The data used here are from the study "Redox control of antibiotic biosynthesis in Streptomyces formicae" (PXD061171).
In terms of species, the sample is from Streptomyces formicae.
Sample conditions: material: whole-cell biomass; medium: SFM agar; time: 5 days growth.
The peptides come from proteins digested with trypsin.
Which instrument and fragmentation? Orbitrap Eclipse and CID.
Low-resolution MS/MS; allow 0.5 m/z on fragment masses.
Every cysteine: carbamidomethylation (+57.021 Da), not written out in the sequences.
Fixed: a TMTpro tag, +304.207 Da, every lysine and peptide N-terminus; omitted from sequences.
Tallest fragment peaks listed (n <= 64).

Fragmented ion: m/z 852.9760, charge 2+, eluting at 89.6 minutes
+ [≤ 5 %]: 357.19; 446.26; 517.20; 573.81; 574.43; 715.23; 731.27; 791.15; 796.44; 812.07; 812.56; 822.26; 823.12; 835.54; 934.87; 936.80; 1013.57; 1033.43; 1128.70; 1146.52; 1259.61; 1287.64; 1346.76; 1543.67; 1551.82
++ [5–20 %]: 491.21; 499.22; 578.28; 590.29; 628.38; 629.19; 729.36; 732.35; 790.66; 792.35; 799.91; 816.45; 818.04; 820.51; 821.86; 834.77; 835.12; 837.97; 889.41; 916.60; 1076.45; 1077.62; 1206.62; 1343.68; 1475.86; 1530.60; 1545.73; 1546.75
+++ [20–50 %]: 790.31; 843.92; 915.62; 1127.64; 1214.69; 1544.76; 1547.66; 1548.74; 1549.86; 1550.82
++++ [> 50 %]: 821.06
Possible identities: {"GESPDVSGLLSALR": "99%"}
PTMs: only the fixed ones; Molecular formula: C67[13C]7H126N18[15N]2O25; Theoretical neutral mass: 1703.9379 Da; Backbone bonds with an ion: 10 of 13; Taxon: Streptomyces formicae; Measured neutral mass: 1703.937 Da; Residues the ladder does not order: P4-D5, A12-R14
Assignments:
- 446.26: y4
- 491.21: b2
- 578.28: b3
- 729.36: y7
- 790.31: b5
- 816.45: y8
- 843.92: prec-H2O^2
- 889.41: b6
- 915.62: y9
- 916.60: y9 isotope
- 1013.57: y10-NH3
- 1033.43: b8
- 1127.64: y11
- 1146.52: b9
- 1214.69: y12
- 1259.61: b10
- 1343.68: y13
- 1346.76: b11